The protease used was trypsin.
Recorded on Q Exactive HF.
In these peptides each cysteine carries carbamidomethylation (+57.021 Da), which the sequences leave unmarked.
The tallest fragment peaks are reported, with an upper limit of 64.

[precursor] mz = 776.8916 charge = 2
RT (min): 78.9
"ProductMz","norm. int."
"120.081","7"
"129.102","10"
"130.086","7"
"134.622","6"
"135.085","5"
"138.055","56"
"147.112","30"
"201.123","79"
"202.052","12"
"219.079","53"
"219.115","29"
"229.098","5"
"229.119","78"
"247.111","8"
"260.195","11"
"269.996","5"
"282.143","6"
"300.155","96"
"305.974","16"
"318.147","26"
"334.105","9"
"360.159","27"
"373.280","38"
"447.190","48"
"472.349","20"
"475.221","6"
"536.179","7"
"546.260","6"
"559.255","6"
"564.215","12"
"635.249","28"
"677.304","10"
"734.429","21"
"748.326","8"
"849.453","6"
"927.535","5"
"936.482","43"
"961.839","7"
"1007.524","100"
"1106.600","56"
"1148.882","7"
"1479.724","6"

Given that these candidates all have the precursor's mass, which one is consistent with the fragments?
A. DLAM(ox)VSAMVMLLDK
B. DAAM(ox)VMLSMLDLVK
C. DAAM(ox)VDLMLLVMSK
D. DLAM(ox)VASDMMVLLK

Result: D, DLAM(ox)VASDMMVLLK. Matches among the b and y ions: 8 for A, 3 for B, 1 for C and 13 for D.

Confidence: 99%
Identified fragments:
- 147.11: y1
- 260.20: y2
- 373.28: y3
- 472.35: y4
- 734.43: y6
- 849.45: y7
- 936.48: y8
- 1007.52: y9
- 1106.60: y10
- 229.12: b2
- 300.16: b3
- 447.19: b4
- 546.26: b5
- 129.10: y1-18
- 130.09: y1-17
- 282.14: b3-18
- 201.12: a2
- 219.08: int. AM(ox)
- 219.12: int. M(ox)V-28
- 247.11: int. M(ox)V
- 318.15: int. AM(ox)V
- 334.11: int. SDM